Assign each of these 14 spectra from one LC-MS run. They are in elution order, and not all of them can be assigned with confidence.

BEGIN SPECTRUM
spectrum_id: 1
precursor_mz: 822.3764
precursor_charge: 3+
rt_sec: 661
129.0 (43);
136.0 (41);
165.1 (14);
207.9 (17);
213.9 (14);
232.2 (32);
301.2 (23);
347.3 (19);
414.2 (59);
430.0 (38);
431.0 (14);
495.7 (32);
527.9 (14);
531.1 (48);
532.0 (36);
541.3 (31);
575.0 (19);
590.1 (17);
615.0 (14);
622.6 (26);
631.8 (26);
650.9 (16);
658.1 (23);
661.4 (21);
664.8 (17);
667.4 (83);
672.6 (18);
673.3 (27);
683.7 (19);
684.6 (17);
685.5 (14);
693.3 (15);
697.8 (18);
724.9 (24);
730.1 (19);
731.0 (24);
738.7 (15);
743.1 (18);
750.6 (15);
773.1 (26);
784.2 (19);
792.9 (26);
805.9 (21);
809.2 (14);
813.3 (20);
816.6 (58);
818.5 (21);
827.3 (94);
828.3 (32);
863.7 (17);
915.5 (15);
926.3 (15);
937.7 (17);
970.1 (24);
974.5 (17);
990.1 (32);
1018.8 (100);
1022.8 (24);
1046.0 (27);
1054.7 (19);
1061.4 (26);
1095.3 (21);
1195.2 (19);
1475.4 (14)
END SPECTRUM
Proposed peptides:
- EYHPHSSSSSYAAAYPAKPSN[Deamidated]GR - 98%
PTMs: deamidation on N21 | Calculated monoisotopic mass: 2464.1044 Da | Precursor mass error: +1.2 ppm | Share of listed intensity explained: 43% | Neutral mass: 2464.107 Da
Fragment annotation:
imm(Y) 136.0
y8^2 414.2
b3 430.0
b3 M+1 431.0
y9^2 495.7
y5 531.1
b11-18^2 622.6
b11^2 631.8
b12^2 667.4
y13^2 683.7
y21^3 724.9
b14^2 738.7
y8-18 809.2
y8 827.3
y8 M+1 828.3
y19^2 970.1
y20^2 1018.8
y10 1061.4
b14 1475.4

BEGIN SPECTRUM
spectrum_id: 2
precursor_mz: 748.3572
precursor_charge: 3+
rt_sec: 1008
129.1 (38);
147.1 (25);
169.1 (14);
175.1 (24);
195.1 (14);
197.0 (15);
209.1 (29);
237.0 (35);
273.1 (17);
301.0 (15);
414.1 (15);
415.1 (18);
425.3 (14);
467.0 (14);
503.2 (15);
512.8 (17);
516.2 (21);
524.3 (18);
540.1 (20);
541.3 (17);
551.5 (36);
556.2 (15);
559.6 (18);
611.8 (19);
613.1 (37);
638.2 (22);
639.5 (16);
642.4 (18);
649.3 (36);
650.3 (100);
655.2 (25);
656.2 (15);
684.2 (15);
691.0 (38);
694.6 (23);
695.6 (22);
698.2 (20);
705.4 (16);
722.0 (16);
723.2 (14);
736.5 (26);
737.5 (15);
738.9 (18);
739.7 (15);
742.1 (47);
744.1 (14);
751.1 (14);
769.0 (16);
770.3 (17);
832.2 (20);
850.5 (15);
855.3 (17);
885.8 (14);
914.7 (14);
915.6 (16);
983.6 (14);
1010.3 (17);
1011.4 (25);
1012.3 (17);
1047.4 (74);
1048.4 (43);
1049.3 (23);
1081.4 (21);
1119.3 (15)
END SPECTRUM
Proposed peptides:
- RIAFDDNTNALNQNDDHIR selected as M+1 - 90%
- RIAFDDNTNALNQN[Deamidated]DDHIR - 5%
PTMs: none | Calculated monoisotopic mass: 2241.0523 Da | Share of listed intensity explained: 27% | Neutral mass: 2242.050 Da (M+1 peak)
Fragment annotation, assuming the first:
a1 129.1
y1 175.1
y3 425.3
b9^2 524.3
y4 540.1
y5-17 638.2
y5 655.2
precursor-18^3 742.1
b7 832.2
y8 1011.4
y8 M+1 1012.3
b9 1047.4
b9 M+1 1048.4

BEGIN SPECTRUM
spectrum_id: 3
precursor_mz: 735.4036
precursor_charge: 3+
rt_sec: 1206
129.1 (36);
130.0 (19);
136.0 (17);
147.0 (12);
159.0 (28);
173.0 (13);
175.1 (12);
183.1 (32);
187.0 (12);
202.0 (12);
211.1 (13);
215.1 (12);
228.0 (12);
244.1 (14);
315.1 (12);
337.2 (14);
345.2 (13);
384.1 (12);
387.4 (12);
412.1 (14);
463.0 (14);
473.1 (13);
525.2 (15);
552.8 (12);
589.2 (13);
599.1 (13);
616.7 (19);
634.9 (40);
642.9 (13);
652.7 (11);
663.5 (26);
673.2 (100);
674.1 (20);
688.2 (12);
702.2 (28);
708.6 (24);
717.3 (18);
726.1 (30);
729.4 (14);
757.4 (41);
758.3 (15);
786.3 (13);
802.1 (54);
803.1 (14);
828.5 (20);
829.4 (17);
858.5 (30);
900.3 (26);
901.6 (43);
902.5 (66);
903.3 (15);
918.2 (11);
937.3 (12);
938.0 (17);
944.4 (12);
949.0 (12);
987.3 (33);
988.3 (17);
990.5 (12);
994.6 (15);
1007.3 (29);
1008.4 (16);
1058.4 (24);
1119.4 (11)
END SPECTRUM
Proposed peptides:
- SGANASITVTRPVTQATYLPR selected as M+1 - 40%
- WSAKISITVVC[Carbamidomethyl]AQGLQAKDK selected as M+1 - 30%
- other - 30%
Neutral mass: 2203.189 Da (M+1 peak)
Fragment annotation, assuming the first:
imm(Y) 136.0
y1 175.1
y18^3 663.5
y14^2 802.1
b17^2 828.5
y15^2 858.5
b10 or y16^2 902.5
y17^2 937.3
y18^2 994.6
b11 or y20^2 1058.4

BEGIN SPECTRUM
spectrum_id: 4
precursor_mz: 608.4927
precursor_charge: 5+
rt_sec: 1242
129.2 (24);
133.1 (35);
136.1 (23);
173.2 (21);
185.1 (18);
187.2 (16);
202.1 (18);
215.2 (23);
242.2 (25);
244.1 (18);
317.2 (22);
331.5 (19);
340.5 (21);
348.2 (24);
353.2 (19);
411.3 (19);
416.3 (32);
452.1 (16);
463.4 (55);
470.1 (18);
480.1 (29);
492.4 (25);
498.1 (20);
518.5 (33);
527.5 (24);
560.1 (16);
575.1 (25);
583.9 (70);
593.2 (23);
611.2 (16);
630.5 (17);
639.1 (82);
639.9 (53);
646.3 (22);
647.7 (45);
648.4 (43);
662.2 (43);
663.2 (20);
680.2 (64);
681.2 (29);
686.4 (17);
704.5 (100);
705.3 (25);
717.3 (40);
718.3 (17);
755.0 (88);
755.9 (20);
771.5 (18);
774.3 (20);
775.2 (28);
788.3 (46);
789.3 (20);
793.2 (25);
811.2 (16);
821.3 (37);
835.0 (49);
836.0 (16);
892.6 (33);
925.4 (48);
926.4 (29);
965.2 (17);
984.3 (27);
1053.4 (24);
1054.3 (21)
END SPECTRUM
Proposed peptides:
- EC[Carbamidomethyl]AHLSLN[Deamidated]GASNDC[Carbamidomethyl]TLQLQHAATELRK - 95%
PTMs: carbamidomethylation on C2, deamidation on N8 and carbamidomethylation on C14 | Calculated monoisotopic mass: 3037.4346 Da | Precursor mass error: -2.4 ppm | Share of listed intensity explained: 49% | Neutral mass: 3037.427 Da
Fragment annotation:
y3 416.3
y8^2 or b8^2 463.4
b4-18 480.1
b9^2 492.4
b4 498.1
y10^2 583.9
b5-18 593.2
b5 611.2
y5 646.3
y11^2 647.7
y17^3 662.2
b6-18 or y18-18^3 680.2
y12^2 704.5
y6 717.3
y6 M+1 718.3
y13^2 755.0
y7 788.3
y7 M+1 789.3
b7-18 793.2
b7 811.2
y14^2 835.0
y15^2 892.6
y8 925.4
y9 1053.4

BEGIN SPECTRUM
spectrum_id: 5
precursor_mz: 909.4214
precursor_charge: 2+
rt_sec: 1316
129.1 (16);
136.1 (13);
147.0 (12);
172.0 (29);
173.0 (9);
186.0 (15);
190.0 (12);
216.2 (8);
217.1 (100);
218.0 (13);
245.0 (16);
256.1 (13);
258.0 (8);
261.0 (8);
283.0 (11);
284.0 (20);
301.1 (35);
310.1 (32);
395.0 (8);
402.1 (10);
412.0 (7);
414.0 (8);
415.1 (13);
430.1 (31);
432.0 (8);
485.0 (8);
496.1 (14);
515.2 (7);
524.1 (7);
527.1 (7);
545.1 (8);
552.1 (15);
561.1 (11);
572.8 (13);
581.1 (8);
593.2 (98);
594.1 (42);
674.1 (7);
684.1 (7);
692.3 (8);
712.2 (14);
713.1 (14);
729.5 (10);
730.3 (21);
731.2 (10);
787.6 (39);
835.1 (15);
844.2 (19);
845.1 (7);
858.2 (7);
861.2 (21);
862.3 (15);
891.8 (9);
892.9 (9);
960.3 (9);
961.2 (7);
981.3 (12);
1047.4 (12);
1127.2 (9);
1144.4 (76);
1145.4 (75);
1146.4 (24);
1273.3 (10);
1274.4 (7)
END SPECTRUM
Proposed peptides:
- MIN[Deamidated]GQEPSVMHPWYK - 95%
PTMs: deamidation on N3 | Calculated monoisotopic mass: 1816.8277 Da | Precursor mass error: +0.3 ppm | Share of listed intensity explained: 54% | Neutral mass: 1816.828 Da
Fragment annotation:
imm(Y) 136.1
y1 147.0
a2 217.1
b2 245.0
y2 310.1
y3 496.1
y8-18^2 515.2
y8^2 524.1
b5-18 527.1
b5 545.1
y9^2 572.8
y4 593.2
y4 M+1 594.1
b6 674.1
y11-18^2 692.3
y5-18 712.2
y5 730.3
y5 M+1 731.2
y13^2 787.6
y6-17 or y14^2 844.2
b8 858.2
y6 861.2
y6 M+1 862.3
y7 960.3
y7 M+1 961.2
y8 1047.4
y9 1144.4

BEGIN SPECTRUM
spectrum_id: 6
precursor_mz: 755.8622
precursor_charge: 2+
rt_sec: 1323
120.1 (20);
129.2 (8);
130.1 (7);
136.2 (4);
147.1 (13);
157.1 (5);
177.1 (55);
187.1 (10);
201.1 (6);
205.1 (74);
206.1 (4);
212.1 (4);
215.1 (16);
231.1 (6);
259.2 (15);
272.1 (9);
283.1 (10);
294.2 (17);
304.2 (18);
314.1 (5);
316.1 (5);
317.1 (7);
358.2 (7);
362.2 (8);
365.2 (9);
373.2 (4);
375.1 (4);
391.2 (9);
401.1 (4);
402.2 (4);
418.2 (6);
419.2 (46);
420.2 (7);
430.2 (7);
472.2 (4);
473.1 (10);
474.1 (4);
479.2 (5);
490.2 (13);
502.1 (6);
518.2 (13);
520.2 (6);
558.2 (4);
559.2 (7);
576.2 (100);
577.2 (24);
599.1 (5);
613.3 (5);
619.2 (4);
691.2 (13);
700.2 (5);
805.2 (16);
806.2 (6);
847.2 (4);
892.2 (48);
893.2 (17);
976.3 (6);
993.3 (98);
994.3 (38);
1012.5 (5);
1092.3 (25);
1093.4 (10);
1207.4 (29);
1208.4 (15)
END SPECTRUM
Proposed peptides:
- GFVN[Deamidated]VTSNDPNAFK - 98%
PTMs: deamidation on N4 | Calculated monoisotopic mass: 1509.7100 Da | Precursor mass error: -0.1 ppm | Share of listed intensity explained: 80% | Neutral mass: 1509.710 Da
Fragment annotation:
imm(F) 120.1
y1-18 129.2
y1 147.1
a2 177.1
b2-18 187.1
b2 205.1
y2 294.2
b3 304.2
y3 365.2
a4 391.2
b4-18 401.1
b4-17 402.2
b4 419.2
b4 M+1 420.2
y4 479.2
a5 490.2
b5 518.2
y5-18 558.2
y5-17 559.2
y5 576.2
y5 M+1 577.2
b6 619.2
y6 691.2
y7 805.2
y7 M+1 806.2
y8 892.2
y8 M+1 893.2
y9-17 976.3
y9 993.3
y9 M+1 994.3
y10 1092.3
y10 M+1 1093.4
y11 1207.4
y11 M+1 1208.4

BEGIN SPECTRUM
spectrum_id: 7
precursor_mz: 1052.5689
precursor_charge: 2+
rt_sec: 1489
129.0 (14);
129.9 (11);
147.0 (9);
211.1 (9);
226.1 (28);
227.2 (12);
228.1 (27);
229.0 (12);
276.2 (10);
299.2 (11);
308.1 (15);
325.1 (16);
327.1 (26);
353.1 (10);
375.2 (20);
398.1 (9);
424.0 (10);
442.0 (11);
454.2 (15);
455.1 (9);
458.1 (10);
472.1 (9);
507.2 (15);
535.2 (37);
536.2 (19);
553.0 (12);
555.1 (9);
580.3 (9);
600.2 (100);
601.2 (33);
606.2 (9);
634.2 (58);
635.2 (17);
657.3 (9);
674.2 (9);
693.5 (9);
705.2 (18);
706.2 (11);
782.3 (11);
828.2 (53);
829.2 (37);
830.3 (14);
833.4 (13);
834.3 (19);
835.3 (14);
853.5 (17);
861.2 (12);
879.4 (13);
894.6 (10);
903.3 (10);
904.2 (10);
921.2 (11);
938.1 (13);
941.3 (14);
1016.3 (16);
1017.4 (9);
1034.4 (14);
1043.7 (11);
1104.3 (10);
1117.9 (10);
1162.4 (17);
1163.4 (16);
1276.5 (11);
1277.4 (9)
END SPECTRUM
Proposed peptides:
- VQVAHVAESIQLPMPQVEK selected as M+1 - 99%
PTMs: none | Calculated monoisotopic mass: 2102.1194 Da | Share of listed intensity explained: 56% | Neutral mass: 2103.123 Da (M+1 peak)
Fragment annotation:
y1-18 129.0
y1 147.0
b2 228.1
y2 276.2
b3 327.1
y3 375.2
b4 398.1
a5 507.2
b5 535.2
y5 600.2
y5 M+1 601.2
a6 606.2
b6 634.2
b6 M+1 635.2
b7 705.2
y7 828.2
y7 M+1 829.2
b8 834.3
y15^2 853.5
b9-18 903.3
y8 941.3
b10 1034.4
b11 1162.4
b11 M+1 1163.4

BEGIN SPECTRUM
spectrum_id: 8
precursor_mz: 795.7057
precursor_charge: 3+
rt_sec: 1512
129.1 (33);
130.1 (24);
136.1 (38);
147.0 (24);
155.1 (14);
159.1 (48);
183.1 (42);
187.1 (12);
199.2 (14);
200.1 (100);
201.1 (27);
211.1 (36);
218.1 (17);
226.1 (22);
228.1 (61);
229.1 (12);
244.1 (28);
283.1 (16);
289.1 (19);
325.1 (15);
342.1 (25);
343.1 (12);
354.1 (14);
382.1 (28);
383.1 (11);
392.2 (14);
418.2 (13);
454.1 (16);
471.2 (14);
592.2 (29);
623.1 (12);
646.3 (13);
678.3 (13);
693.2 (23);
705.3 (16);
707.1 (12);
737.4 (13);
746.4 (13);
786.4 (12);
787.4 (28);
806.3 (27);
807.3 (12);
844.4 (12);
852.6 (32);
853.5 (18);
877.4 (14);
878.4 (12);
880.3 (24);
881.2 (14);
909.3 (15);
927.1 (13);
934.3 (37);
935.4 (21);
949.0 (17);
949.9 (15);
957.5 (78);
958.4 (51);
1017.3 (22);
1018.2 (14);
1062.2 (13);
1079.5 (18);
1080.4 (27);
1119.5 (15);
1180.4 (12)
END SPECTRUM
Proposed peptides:
- NLNEPLMTYQ[Deamidated]YHSDFIEAAK - 60%
- NLN[Deamidated]EPLMTYQYHSDFIEAAK - 30%
Neutral mass: 2384.095 Da
Fragment annotation, assuming the first:
y1-18 129.1
imm(Y) 136.1
y1 147.0
a2 or y2-18 200.1
b2-17 211.1
y2 218.1
b2 228.1
y3 289.1
b3-17 325.1
b3 342.1
y4 418.2
b4-17 454.1
b4 471.2
y6 678.3
y13^2 787.4
y14^2 852.6
y8 880.3
y8 M+1 881.2
y15^2 909.3
y16-18^2 949.0
y9 1017.3
y9 M+1 1018.2
y18^2 1079.5
y10 1180.4

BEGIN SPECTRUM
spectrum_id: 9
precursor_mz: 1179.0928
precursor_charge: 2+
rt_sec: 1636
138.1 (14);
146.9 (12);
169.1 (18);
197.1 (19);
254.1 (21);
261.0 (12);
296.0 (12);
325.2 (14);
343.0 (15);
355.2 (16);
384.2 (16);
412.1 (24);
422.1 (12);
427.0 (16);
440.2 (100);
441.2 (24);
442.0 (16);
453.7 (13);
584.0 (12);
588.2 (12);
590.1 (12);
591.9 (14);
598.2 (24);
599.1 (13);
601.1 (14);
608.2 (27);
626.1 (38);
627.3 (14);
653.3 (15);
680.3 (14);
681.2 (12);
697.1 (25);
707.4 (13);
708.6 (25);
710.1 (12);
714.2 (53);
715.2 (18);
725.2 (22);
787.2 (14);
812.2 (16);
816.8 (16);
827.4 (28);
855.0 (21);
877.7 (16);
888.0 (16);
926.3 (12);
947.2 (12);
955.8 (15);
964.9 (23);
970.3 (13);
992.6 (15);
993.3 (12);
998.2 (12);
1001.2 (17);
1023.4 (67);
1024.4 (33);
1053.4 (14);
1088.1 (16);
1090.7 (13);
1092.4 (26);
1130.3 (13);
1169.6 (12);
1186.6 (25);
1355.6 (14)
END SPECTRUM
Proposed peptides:
- SN[Deamidated]GLGPVVSGSTNYPVINC[Carbamidomethyl]PPVK - 95%
PTMs: deamidation on N2 and carbamidomethylation on C19 | Calculated monoisotopic mass: 2356.1733 Da | Precursor mass error: -1.0 ppm | Share of listed intensity explained: 47% | Neutral mass: 2356.171 Da
Fragment annotation:
y1 146.9
y3-18 325.2
y3 343.0
b5-18 412.1
y4-18 422.1
y4 440.2
y4 M+1 441.2
a7 598.2
b7-18 608.2
b7 626.1
b7 M+1 627.3
y6 714.2
y6 M+1 715.2
b8 725.2
b9 812.2
y15^2 816.8
y7 827.4
y8 926.3
y9 1023.4
y9 M+1 1024.4
y10 1186.6

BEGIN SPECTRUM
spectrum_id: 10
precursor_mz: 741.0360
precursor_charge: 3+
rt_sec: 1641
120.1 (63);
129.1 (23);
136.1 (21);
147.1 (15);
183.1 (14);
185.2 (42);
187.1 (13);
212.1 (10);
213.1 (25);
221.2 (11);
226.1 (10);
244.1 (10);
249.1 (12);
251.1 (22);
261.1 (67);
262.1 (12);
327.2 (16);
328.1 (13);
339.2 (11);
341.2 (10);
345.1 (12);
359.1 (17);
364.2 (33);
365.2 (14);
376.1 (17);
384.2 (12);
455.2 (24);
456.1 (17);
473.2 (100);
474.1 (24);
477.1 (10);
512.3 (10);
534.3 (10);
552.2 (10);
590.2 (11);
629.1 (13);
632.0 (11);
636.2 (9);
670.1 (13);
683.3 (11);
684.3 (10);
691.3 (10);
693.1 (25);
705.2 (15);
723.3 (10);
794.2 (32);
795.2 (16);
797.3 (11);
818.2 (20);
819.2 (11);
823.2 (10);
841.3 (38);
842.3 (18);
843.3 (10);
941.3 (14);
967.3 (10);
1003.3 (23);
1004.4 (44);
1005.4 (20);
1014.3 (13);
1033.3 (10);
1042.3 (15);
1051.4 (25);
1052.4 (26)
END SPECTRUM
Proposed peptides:
- LVDAFHGTPLQTFTGYPN[Deamidated]NK - 55%
- LVDAFHGTPLQTFTGYPNN[Deamidated]K - 40%
Neutral mass: 2220.086 Da
Fragment annotation, assuming the first:
imm(F) 120.1
imm(Y) 136.1
y1 147.1
a2 185.2
b2 213.1
y2 261.1
y3 376.1
y4 473.2
y4 M+1 474.1
b11^2 590.2
b12-18^2 or y17^3 632.0
y5 636.2
b6 683.3
y6 693.1
y7 794.2
y7 M+1 795.2
b8 841.3
b8 M+1 842.3
y8 941.3
y9 1042.3
b10 1051.4

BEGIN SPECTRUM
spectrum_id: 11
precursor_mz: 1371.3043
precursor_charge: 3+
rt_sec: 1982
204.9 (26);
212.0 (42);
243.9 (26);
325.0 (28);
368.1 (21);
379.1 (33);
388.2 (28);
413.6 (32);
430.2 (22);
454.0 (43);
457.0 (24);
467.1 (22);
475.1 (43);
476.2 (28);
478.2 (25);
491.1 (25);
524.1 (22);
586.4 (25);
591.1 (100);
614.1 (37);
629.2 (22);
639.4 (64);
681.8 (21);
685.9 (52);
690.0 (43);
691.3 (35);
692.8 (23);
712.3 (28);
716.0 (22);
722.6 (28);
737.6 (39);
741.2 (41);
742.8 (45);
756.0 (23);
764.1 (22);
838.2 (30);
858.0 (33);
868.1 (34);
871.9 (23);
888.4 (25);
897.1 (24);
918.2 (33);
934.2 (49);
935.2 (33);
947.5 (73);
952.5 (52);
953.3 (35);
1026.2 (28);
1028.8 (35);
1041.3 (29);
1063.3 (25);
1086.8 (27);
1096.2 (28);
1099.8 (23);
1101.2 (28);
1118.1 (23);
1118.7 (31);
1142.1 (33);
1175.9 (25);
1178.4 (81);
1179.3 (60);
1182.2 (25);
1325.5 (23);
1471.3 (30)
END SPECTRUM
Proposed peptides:
- HQIVLVEDENTSDVLAEC[Carbamidomethyl]PNLEYFDPENTFDTAQR selected as M+3 - 85%
- HQIVLVEDEN[Deamidated]TSDVLAEC[Carbamidomethyl]PNLEYFDPENTFDTAQR selected as M+2 - 5%
PTMs: carbamidomethylation on C18 | Calculated monoisotopic mass: 4107.8644 Da | Share of listed intensity explained: 30% | Neutral mass: 4110.891 Da (M+3 peak)
Fragment annotation, assuming the first:
b3 379.1
y4-18 457.0
y4 475.1
b4 478.2
b5 591.1
b13^2 741.2
y7 838.2
b17^2 947.5
y8 952.5
y8 M+1 953.3
y17^2 1028.8
b9 or y9-18 1063.3
y10 1178.4
y10 M+1 1179.3

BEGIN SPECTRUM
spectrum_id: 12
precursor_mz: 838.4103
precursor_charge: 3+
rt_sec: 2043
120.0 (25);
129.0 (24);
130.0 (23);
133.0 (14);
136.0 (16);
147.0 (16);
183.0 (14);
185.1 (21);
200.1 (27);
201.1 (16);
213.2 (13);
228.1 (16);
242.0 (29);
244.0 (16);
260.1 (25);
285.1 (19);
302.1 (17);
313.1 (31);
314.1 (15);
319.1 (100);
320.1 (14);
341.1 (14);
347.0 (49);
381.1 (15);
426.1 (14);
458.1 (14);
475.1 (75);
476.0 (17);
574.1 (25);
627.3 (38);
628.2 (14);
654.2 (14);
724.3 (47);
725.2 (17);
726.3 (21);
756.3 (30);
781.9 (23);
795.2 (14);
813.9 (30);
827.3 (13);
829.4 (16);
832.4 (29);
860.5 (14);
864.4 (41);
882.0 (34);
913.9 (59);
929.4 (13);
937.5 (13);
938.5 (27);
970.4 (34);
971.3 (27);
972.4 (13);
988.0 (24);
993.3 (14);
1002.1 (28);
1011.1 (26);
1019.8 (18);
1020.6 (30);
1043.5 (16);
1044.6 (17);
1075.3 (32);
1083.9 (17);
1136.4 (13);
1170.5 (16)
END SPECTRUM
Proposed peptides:
- C[Carbamidomethyl]WQVIVTN[Deamidated]GM[Oxidation]HGFELPFGYLK - 80%
- C[Carbamidomethyl]WQVIVTNGM[Oxidation]HGFELPFGYLK selected as M+1 - 10%
Neutral mass: 2512.209 Da
Fragment annotation, assuming the first:
imm(F) 120.0
y1-18 129.0
a1 133.0
imm(Y) 136.0
y1 147.0
y2 260.1
a2 319.1
b2 347.0
b3-17 458.1
b3 475.1
b3 M+1 476.0
b4 574.1
y5 627.3
y5 M+1 628.2
y11^2 654.2
y6 724.3
y6 M+1 725.2
y13^2 756.3
y14^2 813.9
precursor-18^3 832.4
y15^2 864.4
y16^2 913.9
y17^2 970.4
y18-18^2 1011.1
y19^2 1083.9
y10 1170.5

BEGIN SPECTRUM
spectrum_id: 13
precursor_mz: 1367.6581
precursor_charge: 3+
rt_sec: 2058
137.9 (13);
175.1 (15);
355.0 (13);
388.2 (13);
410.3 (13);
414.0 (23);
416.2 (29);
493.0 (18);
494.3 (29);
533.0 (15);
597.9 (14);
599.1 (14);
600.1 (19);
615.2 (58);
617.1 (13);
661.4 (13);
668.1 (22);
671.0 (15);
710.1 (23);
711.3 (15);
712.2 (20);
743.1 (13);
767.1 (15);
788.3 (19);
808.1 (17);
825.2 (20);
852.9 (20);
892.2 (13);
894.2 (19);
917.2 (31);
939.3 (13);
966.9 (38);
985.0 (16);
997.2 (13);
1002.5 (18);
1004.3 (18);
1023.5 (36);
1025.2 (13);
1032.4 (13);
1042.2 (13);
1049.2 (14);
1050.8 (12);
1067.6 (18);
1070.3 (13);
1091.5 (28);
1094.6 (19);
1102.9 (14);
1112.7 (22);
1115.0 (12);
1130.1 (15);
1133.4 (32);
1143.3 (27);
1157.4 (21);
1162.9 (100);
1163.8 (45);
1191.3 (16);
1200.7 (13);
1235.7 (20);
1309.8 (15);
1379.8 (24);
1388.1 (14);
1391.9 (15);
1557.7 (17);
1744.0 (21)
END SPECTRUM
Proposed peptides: unidentified
Neutral mass: 4099.952 Da

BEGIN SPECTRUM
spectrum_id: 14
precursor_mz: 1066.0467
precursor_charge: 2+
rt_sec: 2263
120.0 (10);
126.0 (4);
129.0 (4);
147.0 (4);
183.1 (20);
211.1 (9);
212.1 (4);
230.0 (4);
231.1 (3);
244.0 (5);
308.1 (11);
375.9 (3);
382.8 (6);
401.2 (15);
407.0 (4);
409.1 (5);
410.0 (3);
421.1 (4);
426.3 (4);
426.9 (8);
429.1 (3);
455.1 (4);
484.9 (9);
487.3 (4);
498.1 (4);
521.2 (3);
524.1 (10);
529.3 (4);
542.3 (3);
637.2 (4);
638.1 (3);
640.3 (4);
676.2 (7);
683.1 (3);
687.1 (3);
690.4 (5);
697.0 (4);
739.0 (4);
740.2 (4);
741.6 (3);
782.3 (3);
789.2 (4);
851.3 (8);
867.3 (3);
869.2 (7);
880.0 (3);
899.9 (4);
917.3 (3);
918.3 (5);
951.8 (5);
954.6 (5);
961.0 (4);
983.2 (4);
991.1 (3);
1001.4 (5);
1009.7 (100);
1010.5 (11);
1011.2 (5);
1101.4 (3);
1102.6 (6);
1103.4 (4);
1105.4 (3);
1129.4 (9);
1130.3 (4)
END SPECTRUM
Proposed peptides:
- LPPLTN[Deamidated]DLYWQIFQPER - 98%
PTMs: deamidation on N6 | Calculated monoisotopic mass: 2130.0786 Da | Precursor mass error: +0.1 ppm | Share of listed intensity explained: 44% | Neutral mass: 2130.079 Da
Fragment annotation:
imm(F) 120.0
a2 183.1
b2 211.1
b3 308.1
y3 401.2
b4 421.1
y4 529.3
b6 637.2
y5 676.2
y6 789.2
y7 917.3
y16^2 1009.7

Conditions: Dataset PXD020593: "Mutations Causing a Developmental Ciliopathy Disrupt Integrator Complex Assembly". Organisms in this study: Drosophila melanogaster and Homo sapiens. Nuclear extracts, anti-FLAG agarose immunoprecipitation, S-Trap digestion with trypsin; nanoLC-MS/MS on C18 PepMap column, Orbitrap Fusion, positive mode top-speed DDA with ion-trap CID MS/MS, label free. Recorded for this sample: strain: S2. Digestion protease: trypsin. Spectra from Orbitrap Fusion. Low-resolution MS/MS; allow 0.5 m/z on fragment masses.